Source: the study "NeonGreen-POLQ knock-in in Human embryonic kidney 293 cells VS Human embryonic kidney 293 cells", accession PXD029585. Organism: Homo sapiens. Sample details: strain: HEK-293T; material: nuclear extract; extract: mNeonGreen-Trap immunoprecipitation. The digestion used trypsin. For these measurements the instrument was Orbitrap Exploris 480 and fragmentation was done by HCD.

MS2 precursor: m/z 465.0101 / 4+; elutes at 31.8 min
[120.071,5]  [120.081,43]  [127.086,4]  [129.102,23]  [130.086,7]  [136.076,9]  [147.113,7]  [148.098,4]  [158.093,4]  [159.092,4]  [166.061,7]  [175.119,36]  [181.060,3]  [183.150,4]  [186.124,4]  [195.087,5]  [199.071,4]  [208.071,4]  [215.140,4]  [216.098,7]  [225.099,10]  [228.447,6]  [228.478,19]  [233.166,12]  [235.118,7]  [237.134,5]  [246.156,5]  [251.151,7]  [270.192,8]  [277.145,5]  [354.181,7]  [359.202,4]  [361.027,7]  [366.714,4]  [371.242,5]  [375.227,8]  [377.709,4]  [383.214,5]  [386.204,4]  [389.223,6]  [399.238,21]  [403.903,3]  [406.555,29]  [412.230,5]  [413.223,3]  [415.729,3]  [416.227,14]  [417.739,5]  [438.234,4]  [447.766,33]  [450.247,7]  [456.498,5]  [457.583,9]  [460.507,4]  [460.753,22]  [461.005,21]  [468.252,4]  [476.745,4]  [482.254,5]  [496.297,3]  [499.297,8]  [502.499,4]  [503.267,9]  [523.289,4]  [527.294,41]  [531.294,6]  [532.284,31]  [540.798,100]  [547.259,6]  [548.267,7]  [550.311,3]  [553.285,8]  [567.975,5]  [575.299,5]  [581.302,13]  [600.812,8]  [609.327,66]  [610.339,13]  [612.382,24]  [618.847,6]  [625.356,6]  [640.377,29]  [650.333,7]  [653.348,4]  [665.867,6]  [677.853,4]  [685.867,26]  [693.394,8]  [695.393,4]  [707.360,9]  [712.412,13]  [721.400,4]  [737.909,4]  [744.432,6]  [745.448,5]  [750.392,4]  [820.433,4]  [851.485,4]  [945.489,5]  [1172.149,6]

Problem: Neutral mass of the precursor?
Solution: Computed: 1856.011 Da. Method: (m/z − 1.00728) × 4.

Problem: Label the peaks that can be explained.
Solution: 175.119 y1, 246.156 y2, 383.214 y3, 496.297 y4, 447.766 y7++, 540.798 y9++, 609.327 y10++, 406.555 y10+++, 665.867 y11++, 270.192 b2, 399.238 b3, 527.294 b4, 640.377 b5, 389.223 b6++, 482.254 b8++, 737.909 b12++, 158.093 y1-NH3, 532.284 y9-NH3++, 600.812 y10-NH3++, 127.086 b2-NH3++, 945.489 b8-H2O, 371.242 a3, 499.297 a4, 612.382 a5, 460.507 precursor-H2O++++, 460.753 precursor-NH3++++, 195.087 int HG, 251.151 int LH, 461.005 precursor-NH3++++ iso1

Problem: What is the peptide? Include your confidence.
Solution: RLEQLHGELRELHAR
Reliability: confident
Other candidates: nothing close

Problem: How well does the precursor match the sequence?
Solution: Using the theoretical m/z of 465.0105, one obtains an error of -0.9 ppm.

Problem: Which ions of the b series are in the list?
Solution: b2, b3, b4, b5, b6, b8 and b12.